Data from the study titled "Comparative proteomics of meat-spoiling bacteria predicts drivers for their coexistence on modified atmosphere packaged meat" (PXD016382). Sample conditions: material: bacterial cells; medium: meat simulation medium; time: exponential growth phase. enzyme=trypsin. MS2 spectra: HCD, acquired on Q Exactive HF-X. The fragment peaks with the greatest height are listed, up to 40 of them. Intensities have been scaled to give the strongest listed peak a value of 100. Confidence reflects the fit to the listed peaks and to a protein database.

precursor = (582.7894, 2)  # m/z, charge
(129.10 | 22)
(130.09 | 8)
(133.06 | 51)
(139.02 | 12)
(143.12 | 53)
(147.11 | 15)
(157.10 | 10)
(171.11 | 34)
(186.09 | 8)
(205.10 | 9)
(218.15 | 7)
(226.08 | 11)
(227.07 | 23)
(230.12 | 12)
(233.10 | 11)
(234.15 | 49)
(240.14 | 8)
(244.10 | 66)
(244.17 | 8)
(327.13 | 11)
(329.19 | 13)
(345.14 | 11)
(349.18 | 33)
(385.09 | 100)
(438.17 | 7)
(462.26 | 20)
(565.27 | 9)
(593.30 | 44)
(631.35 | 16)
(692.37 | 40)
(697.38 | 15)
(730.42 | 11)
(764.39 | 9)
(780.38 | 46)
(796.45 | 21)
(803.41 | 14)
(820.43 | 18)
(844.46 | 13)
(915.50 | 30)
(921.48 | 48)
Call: DQTQVMIDSK
Estimated confidence: confident
Formula: C47H81N13O19S | Theoretical neutral mass: 1163.5492 Da | Explained intensity: 48% | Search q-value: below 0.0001 | From protein: DUF2969 family protein (KII88_08630, A0AB35G181) | Location: 17-26 | Taxon: Leuconostoc gelidum | Neutral mass: 1163.564 Da | Residues the ladder does not order: D1-Q2
Fragment matches:
| m/z | ion |
|---|---|
| 244.10 | b2 |
| 234.15 | y2 |
| 921.48 | y8 |
| 593.30 | y5 |
| 692.37 | y6 |
| 349.18 | y3 |
| 227.07 | b2-17 |
| 129.10 | y1-18 |
| 462.26 | y4 |
| 820.43 | y7 |
| 147.11 | y1 |
| 803.41 | y7-17 |
| 329.19 | internal-TQV |
| 230.12 | internal-QT |
| 327.13 | b3-18 |
| 226.08 | b2-18 |
| 345.14 | b3 |
| 130.09 | y1-17 |